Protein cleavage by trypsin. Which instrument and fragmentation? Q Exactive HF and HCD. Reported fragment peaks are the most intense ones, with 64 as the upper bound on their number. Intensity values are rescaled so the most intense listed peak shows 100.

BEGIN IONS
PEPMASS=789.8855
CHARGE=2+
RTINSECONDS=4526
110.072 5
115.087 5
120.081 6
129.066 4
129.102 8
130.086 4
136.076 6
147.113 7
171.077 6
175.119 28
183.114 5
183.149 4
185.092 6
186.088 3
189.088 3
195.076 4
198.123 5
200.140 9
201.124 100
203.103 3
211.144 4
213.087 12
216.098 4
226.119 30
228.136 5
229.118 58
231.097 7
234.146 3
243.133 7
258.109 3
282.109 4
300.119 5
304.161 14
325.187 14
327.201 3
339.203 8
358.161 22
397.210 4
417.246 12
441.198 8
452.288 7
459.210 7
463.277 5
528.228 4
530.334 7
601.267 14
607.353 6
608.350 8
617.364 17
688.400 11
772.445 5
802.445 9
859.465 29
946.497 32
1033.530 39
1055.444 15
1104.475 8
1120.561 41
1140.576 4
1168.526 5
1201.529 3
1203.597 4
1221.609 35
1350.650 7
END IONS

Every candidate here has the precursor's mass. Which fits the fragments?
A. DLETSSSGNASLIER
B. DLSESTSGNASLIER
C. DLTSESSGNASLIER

DLETSSSGNASLIER, candidate A. How many b and y ions does each candidate match? 16 for A, 11 for B and 12 for C.

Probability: 99%
Annotation: 171.077 is int. TS-H2O, 175.119 is y1+, 186.088 is int. NA, 189.088 is int. TS, 201.124 is a2+, 203.103 is int. ET-CO, 213.087 is int. ET-H2O, 229.118 is b2+, 231.097 is int. ET, 243.133 is int. LE, 304.161 is y2+, 358.161 is b3+, 417.246 is y3+, 441.198 is b4-H2O+, 459.210 is b4+, 528.228 is b5-H2O+, 530.334 is y4+, 617.364 is y5+, 688.400 is y6+, 802.445 is y7+, 859.465 is y8+, 946.497 is y9+, 1033.530 is y10+, 1120.561 is y11+, 1203.597 is y12-H2O+, 1221.609 is y12+, 1350.650 is y13+
Probably co-isolated: AYTGREFDDLPPEQQSEAC[Carbamidomethyl]R (3+, m/z 790.36): 1055.444 is b9+, 1104.475 is y9+, 1168.526 is b10+, 1201.529 is y10+